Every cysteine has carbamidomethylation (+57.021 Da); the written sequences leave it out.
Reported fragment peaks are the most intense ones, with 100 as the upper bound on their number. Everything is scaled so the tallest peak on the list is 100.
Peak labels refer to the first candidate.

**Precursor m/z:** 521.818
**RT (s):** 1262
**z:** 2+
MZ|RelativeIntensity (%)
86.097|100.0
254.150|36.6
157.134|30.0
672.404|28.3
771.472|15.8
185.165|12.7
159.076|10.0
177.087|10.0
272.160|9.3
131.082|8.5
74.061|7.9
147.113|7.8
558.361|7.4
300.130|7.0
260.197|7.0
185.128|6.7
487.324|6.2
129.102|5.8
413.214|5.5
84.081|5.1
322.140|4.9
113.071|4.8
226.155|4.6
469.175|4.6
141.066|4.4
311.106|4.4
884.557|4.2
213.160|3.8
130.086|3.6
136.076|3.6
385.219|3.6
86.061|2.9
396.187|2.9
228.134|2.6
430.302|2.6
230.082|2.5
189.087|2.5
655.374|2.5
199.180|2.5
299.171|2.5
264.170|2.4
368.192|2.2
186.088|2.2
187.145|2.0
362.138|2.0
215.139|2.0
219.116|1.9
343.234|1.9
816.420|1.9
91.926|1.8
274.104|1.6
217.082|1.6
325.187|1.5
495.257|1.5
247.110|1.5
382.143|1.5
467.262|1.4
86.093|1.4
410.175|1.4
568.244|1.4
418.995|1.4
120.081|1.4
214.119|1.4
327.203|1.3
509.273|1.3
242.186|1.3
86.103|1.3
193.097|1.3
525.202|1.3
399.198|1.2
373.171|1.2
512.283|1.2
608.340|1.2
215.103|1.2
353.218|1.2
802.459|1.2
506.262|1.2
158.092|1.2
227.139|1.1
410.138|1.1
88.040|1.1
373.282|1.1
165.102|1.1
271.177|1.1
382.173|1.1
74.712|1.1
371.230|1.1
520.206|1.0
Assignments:
- 74.061: Imm-T
- 84.081: Imm-K-NH3
- 86.097: Imm-L/I
- 129.102: y1-H2O
- 130.086: y1-NH3
- 131.082: a2
- 141.066: b2-H2O
- 147.113: y1
- 158.092: int NA-CO
- 159.076: b2
- 185.165: int LV-CO
- 186.088: int NA
- 187.145: int TL-CO
- 213.160: int LV
- 214.119: int VN
- 215.139: int TL
- 228.134: int GGI
- 242.186: y2-H2O
- 254.150: b3-H2O
- 260.197: y2
- 272.160: b3
- 299.171: int AGGI
- 300.130: int NAGG
- 327.203: int LVN
- 343.234: a4
- 353.218: b4-H2O
- 371.230: b4
- 373.282: y3
- 430.302: y4
- 467.262: b5-H2O
- 487.324: y5
- 558.361: y6
- 655.374: y7-NH3
- 672.404: y7
- 771.472: y8
- 884.557: y9
Best hit: GTLVNAGGIIK (99%)
Share of listed intensity explained: 69%
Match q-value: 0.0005
From protein: DUF177 domain-containing protein (Cthe_1027, A3DE80)
Precursor neutral mass: 1041.621 Da
Residues whose order the peaks leave open: G1-T2

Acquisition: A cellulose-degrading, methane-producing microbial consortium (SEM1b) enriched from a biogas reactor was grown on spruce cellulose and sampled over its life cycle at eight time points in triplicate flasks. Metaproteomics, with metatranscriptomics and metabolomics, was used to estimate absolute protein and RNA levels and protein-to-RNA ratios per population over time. The sample: organism: SEM1b microbial consortium (Ruminiclostridium thermocellum, Coprothermobacter proteolyticus, Methanothermobacter thermautotrophicus and others); material: cells from culture; medium: spruce cellulose medium; time: 13 h. Proteolytic enzyme: trypsin. How were the spectra acquired? On Q Exactive, using HCD.